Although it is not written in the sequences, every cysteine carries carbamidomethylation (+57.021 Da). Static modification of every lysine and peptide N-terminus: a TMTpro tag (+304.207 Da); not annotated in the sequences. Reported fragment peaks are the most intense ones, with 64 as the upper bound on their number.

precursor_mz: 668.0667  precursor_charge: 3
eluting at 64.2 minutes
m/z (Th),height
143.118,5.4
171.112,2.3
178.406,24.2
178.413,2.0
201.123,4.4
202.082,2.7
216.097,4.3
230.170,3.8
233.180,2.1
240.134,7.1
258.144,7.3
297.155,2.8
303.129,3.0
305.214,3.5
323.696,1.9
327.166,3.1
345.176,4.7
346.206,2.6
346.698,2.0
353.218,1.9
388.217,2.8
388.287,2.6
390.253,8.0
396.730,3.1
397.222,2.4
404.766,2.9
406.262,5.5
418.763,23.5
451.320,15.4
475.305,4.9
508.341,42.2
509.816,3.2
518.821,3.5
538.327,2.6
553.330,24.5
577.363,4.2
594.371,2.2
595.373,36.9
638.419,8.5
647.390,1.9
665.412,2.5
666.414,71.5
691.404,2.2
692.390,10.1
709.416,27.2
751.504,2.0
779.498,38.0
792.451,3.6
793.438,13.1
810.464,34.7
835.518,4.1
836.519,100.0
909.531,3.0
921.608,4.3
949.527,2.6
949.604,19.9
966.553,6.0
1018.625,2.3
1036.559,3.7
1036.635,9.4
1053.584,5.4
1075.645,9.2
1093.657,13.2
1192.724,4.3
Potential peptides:
1) TFIIGISGVTNSGK: very strong, 99%
Mods: only the fixed ones; Mass error: +1.3 ppm; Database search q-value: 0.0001; Protein match: Nicotinamide riboside kinase 1 (NMRK1, Q9NWW6); Organism: Homo sapiens; Precursor neutral mass: 2001.178 Da
Peak annotations:
m/z 143.118: int IG-CO
m/z 171.112: int IG
m/z 201.123: int IS
m/z 202.082: int NS
m/z 216.097: int TN
m/z 240.134: int GIS-H2O
m/z 258.144: int GIS
m/z 303.129: int TNS
m/z 305.214: cleaved tag
m/z 345.176: int SGVT
m/z 346.206: y_4-H2O^2+
m/z 346.698: y_4-NH3^2+
m/z 396.730: y_5-H2O^2+
m/z 397.222: y_5-NH3^2+
m/z 406.262: b_1
m/z 451.320: y_1
m/z 508.341: y_2
m/z 553.330: b_2
m/z 577.363: y_3-H2O
m/z 595.373: y_3
m/z 638.419: a_3
m/z 666.414: b_3
m/z 691.404: y_4-H2O
m/z 692.390: y_4-NH3
m/z 709.416: y_4
m/z 751.504: a_4
m/z 779.498: b_4
m/z 792.451: y_5-H2O
m/z 793.438: y_5-NH3
m/z 810.464: y_5
m/z 836.519: b_5
m/z 909.531: y_6
m/z 921.608: a_6
m/z 949.527: y_7-NH3
m/z 949.604: b_6
m/z 966.553: y_7
m/z 1018.625: b_7-H2O
m/z 1036.559: y_8-NH3
m/z 1036.635: b_7
m/z 1053.584: y_8
m/z 1075.645: b_8-H2O
m/z 1093.657: b_8
m/z 1192.724: b_9

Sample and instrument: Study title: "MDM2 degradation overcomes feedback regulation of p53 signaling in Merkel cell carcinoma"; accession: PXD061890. Source organism: Homo sapiens. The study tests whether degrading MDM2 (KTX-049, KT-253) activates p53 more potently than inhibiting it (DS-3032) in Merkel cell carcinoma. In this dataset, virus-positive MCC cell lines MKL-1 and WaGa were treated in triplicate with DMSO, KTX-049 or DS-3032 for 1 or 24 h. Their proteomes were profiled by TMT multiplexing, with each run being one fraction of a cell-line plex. Protease: trypsin. MS/MS on Orbitrap Fusion Lumos, fragmentation by HCD.